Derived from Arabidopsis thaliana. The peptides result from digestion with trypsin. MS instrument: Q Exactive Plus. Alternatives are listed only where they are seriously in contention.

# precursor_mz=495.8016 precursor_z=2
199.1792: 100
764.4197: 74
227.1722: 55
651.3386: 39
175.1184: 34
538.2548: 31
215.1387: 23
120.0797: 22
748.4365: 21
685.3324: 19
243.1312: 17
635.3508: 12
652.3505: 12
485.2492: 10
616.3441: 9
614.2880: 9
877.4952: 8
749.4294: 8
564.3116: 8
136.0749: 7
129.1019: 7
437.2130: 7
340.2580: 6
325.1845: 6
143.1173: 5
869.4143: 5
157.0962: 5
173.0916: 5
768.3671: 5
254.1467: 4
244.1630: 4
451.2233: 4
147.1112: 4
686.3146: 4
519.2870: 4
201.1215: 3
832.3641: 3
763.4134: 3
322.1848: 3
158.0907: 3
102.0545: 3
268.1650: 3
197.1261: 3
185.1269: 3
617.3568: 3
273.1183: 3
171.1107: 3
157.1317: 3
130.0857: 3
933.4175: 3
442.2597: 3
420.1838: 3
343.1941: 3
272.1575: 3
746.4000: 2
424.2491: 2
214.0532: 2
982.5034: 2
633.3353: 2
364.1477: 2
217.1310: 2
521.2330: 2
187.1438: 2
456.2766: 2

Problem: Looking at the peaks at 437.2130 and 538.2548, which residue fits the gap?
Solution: Observed difference: 101.0418. Matching residue: threonine (T). Residue mass: 101.0477.

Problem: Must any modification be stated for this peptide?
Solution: No modification to report.

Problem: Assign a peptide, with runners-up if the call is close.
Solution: LIILTFDR
Probability correct: 0.99

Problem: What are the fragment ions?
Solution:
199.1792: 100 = a2
764.4197: 74 = y6
227.1722: 55 = b2
651.3386: 39 = y5
175.1184: 34 = y1
538.2548: 31 = y4
215.1387: 23 = int(LT)
120.0797: 22 = immonium F
748.4365: 21 = ?
685.3324: 19 = ?
243.1312: 17 = ?
635.3508: 12 = ?
652.3505: 12 = ?
485.2492: 10 = ?
616.3441: 9 = ?
614.2880: 9 = ?
877.4952: 8 = y7
749.4294: 8 = ?
564.3116: 8 = ?
136.0749: 7 = ?
129.1019: 7 = ?
437.2130: 7 = y3
340.2580: 6 = b3
325.1845: 6 = ?
143.1173: 5 = ?
869.4143: 5 = ?
157.0962: 5 = ?
173.0916: 5 = ?
768.3671: 5 = ?
254.1467: 4 = ?
244.1630: 4 = ?
451.2233: 4 = ?
147.1112: 4 = ?
686.3146: 4 = ?
519.2870: 4 = ?
201.1215: 3 = ?
832.3641: 3 = ?
763.4134: 3 = ?
322.1848: 3 = ?
158.0907: 3 = y1-NH3
102.0545: 3 = ?
268.1650: 3 = ?
197.1261: 3 = int(LT-H2O)
185.1269: 3 = ?
617.3568: 3 = ?
273.1183: 3 = y2-NH3
171.1107: 3 = ?
157.1317: 3 = ?
130.0857: 3 = ?
933.4175: 3 = ?
442.2597: 3 = ?
420.1838: 3 = y3-NH3
343.1941: 3 = ?
272.1575: 3 = ?
746.4000: 2 = y6-H2O
424.2491: 2 = ?
214.0532: 2 = ?
982.5034: 2 = ?
633.3353: 2 = y5-H2O
364.1477: 2 = int(TFD)
217.1310: 2 = ?
521.2330: 2 = y4-NH3
187.1438: 2 = int(LT-CO)
456.2766: 2 = ?

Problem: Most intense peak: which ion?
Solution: The ion observed at m/z 199.1792 is a2. It represents the first 2 residues (LI), charge 1+, minus CO.

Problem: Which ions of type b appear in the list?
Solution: b2 and b3.

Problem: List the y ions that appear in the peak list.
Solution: y1, y3, y4, y5, y6 and y7.

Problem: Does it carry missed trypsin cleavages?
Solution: Missed cleavages: none.